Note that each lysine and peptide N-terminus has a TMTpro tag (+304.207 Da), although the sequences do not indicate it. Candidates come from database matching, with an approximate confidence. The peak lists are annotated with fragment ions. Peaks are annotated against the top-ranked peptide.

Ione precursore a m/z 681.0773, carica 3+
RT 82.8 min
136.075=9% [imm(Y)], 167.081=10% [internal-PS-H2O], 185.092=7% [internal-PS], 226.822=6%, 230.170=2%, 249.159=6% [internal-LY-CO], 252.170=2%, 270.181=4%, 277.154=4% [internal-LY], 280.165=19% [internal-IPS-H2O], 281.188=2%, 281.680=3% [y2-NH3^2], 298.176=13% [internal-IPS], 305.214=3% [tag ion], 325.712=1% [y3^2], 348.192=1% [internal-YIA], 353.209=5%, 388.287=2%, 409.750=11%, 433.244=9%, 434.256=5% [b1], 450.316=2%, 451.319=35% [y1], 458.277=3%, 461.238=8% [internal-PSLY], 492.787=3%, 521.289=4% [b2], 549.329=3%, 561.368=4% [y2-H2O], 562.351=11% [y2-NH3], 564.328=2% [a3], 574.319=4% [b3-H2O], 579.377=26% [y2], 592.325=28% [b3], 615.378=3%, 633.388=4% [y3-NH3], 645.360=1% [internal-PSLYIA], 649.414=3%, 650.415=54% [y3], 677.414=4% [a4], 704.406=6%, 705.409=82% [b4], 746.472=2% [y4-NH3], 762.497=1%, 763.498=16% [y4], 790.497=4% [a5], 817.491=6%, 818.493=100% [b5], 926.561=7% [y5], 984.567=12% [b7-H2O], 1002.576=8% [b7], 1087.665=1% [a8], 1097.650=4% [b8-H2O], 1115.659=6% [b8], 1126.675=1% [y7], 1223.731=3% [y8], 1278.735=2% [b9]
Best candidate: ESAIIPSLYIAQK (99%)
Chemical formula: C82[13C]14H159N17[15N]4O26; Matched intensity: 88%; Backbone bonds with an ion: 12 of 12; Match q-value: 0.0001; Taxon: Bdellovibrio bacteriovorus; Residues whose order the peaks leave open: none

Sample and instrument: The sample comes from Bdellovibrio bacteriovorus HD100. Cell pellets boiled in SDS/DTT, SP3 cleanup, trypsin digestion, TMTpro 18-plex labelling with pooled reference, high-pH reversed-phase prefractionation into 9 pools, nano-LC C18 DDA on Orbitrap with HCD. Sample conditions: strain: HD100 and K-12 MG1655; material: cell pellet; genotype: wild type; medium: Ca/HEPES buffer. Protease for the digest: trypsin. Acquisition was done on Orbitrap Fusion Lumos.